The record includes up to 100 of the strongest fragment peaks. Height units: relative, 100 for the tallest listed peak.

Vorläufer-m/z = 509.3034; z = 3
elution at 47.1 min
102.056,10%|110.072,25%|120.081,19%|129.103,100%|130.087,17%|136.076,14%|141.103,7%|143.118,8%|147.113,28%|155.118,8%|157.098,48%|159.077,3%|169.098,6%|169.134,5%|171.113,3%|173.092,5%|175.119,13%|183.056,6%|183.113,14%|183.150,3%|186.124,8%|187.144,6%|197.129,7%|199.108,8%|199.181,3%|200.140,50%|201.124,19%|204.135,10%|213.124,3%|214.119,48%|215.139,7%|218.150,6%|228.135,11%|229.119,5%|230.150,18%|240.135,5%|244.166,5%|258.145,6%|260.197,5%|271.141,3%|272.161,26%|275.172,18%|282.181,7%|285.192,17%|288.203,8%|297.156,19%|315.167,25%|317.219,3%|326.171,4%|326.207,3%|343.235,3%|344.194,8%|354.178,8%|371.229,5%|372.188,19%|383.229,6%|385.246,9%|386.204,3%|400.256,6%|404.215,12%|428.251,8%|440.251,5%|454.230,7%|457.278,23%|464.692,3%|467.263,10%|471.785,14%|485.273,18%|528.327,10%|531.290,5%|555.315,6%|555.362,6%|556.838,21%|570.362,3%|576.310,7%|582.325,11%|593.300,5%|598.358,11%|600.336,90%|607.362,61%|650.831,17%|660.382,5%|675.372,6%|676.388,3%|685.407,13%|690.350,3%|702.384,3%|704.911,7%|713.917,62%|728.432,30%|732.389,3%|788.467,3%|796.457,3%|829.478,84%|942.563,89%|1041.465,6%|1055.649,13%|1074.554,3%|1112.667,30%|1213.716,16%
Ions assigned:
102.056 E immonium
129.103 a2+
130.087 y1-NH3+
143.118 int GI-CO
147.113 y1+
157.098 b2+
159.077 int TG
169.134 int PV-CO
171.113 int GI
186.124 a3+
187.144 int IT-CO
197.129 int PV
200.140 y2-H2O+
201.124 y2-NH3+
214.119 b3+
215.139 int IT
218.150 y2+
229.119 int VE
230.150 int TK
258.145 y3-NH3+
272.161 int TGI
275.172 y3+
315.167 int GGVT
326.171 int PVE
343.235 int ITK
371.229 int VTGI
385.246 int TGII
386.204 y4-H2O+
404.215 y4+
454.230 int PVEGA
471.785 y9++
485.273 y5-H2O+
528.327 y10++
556.838 y11++
582.325 y6-H2O+
598.358 y12-H2O++
600.336 y6+
607.362 y12++
685.407 y14++
704.911 y15-H2O++
713.917 y15++
728.432 y7+
829.478 y8+
942.563 y9+
1055.649 y10+
1112.667 y11+
1213.716 y12+
Best candidate: VGGVTGIITKPVEGAK (confidence 0.99)
Elemental formula: C68H120N18O21; Species: Homo sapiens; Stretches of unproven order: P11-V12

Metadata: Species of origin: Homo sapiens. Experimental condition: material: bladder tissue; method: LC-MS/MS, Q Exactive HF. Fragmentation | HCD.